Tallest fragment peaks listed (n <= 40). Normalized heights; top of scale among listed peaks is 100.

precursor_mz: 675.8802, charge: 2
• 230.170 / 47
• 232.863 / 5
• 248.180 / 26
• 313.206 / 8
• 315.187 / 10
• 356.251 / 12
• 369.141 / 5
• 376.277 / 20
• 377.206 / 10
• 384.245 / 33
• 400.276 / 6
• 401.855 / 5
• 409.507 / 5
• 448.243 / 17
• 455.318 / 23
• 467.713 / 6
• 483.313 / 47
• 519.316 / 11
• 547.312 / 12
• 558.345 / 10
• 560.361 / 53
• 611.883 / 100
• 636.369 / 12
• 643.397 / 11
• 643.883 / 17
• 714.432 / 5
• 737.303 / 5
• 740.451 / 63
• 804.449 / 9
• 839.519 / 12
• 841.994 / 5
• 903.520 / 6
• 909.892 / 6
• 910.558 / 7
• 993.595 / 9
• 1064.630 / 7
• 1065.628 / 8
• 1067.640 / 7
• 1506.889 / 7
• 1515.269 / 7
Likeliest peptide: [+229.1629]-M[+15.9949]AVPM[+15.9949]PSK[+229.1629] [99%]
Modifications: a TMT 6/10/11-plex tag on the N-terminus, oxidation on M1, oxidation on M5 and a TMT 6/10/11-plex tag on K8; Chemical formula: C53[13C]8H105N11[15N]2O16S2; Theoretical neutral mass: 1349.7453 Da; Error: +0.4 ppm; Share of listed intensity explained: 56%; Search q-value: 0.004; Protein match: Disco-interacting protein 2 homolog C (Dip2c, D3ZZB0); Position in protein: 164-171; Taxon: Rattus norvegicus; Order taken from the database: P4-M5, P6-S7
Peak labels:
230.170  cleaved tag
376.277  y1
377.206  b1
384.245  b2-CH4SO
448.243  b2
483.313  b3-CH4SO
519.316  a3
547.312  b3
560.361  y3
643.397  y4-CH4SO
643.883  p-CH4SO++
740.451  y5-CH4SO
804.449  y5
839.519  y6-CH4SO
903.520  y6
910.558  y7-CH4SO

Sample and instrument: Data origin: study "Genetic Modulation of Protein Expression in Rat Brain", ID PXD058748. The sample was prepared from Rattus norvegicus. Experimental condition: material: whole brain. The digesting enzyme was trypsin. The instrument in this experiment was Orbitrap Fusion; ions were fragmented by HCD.